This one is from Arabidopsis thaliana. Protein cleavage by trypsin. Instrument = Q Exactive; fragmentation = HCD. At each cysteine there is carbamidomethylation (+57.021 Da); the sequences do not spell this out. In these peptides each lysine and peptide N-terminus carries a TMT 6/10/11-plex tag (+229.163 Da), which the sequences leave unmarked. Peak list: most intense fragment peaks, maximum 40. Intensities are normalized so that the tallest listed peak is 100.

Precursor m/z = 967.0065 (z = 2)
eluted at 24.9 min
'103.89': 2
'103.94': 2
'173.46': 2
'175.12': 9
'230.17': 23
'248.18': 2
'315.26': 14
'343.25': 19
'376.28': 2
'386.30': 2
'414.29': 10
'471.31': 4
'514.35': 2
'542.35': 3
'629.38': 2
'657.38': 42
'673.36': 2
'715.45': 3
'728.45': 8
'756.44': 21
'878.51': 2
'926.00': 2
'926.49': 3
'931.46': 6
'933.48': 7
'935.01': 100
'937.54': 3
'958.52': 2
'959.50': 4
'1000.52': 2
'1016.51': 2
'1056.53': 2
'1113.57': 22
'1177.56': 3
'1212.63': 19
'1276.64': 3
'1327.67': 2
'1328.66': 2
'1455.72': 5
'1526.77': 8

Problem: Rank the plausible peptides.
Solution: IAGADVPM(ox)PYAANLER
Estimated confidence: 99%

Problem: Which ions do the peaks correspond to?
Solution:
935.01  parent-CH4SO++
657.38  b5
230.17  intact tag
1113.57  y10-CH4SO
756.44  b6
1212.63  y11-CH4SO
343.25  b1
315.26  a1
414.29  b2
175.12  y1
728.45  a6
933.48  y8
1455.72  y14-CH4SO
471.31  b3
542.35  b4
1177.56  y10
1276.64  y11
629.38  a5
386.30  a2
673.36  y6
1000.52  b8
1016.51  y9-CH4SO
514.35  a4

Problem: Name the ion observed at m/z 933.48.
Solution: The annotation at m/z 933.48 is y8, which stands for the last 8 residues (PYAANLER), charge 1+.